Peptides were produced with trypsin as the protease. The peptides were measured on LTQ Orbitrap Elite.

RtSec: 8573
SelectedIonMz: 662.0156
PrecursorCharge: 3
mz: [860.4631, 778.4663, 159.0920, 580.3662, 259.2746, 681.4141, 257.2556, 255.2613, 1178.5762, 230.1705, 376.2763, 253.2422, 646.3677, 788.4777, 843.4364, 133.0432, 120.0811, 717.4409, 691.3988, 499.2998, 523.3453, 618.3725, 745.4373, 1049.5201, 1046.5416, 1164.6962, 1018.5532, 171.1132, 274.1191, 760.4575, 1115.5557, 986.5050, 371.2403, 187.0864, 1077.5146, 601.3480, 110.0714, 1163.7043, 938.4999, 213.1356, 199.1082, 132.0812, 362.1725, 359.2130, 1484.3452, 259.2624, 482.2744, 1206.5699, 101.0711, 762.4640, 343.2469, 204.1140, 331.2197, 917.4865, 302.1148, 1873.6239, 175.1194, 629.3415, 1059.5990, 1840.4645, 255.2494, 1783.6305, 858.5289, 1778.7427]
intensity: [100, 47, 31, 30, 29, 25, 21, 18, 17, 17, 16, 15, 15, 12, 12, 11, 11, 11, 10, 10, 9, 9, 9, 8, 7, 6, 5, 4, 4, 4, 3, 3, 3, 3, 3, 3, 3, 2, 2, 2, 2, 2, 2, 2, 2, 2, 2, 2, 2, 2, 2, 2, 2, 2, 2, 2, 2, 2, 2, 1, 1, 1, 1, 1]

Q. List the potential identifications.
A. {"RTIQFVDWC[+57.0215]PTGFK[+229.1629]": 0.99}

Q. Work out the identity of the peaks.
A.
ion	m/z
y1	376.2763
y2	523.3453
y3	580.3662
y4	681.4141
y5	778.4663
y6	938.4999
b3	371.2403
b4	499.2998
b5	646.3677
b6	745.4373
b7	860.4631
b8	1046.5416
b9	1206.5699
y5-H2O	760.4575
b4-NH3	482.2744
b5-NH3	629.3415
b7-NH3	843.4364
a3	343.2469
a5	618.3725
a6	717.4409
a8	1018.5532
a9	1178.5762
internal-PT-CO	171.1132
internal-PT	199.1082
internal-DW-CO	274.1191
internal-DW	302.1148
internal-FVD	362.1725
imm(Q)	101.0711
imm(F)	120.0811
imm(C(cam))	133.0432
imm(W)	159.0920
intact tag	230.1705